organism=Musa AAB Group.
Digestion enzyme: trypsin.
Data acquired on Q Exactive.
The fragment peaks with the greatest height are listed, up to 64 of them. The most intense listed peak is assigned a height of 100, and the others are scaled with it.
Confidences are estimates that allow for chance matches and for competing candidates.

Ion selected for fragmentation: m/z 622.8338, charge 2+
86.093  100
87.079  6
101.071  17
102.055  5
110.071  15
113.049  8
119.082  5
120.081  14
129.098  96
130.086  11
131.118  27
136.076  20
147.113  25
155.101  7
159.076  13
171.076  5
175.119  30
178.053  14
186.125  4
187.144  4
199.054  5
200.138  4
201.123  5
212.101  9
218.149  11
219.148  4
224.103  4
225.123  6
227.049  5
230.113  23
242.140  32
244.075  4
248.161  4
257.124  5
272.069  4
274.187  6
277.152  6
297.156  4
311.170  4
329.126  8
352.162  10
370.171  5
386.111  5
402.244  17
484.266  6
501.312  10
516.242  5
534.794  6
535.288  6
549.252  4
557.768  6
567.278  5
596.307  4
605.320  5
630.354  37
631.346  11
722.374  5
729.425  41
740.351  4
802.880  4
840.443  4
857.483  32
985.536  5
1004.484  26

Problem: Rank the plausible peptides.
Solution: {"GTTQQVEVQVR": "99%"}

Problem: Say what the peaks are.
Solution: imm Q (101.071), imm E (102.055), b2 (159.076), y1 (175.119), y2 (274.187), b4-H2O (370.171), y3 (402.244), y8-H2O^2+ (484.266), y4 (501.312), b5 (516.242), y9-H2O^2+ (534.794), y9-NH3^2+ (535.288), y5 (630.354), y6 (729.425), y7-NH3 (840.443), y7 (857.483), y8 (985.536)

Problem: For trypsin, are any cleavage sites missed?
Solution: There are none.

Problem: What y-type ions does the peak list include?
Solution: y1, y2, y3, y4, y5, y6, y7 and y8.

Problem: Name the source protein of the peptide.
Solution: aspartate--tRNA ligase (GSMUA_208280.1, A0A804I8Q7, Musa acuminata), residues 184 to 194; the same sequence is also encoded elsewhere (other genes: 1).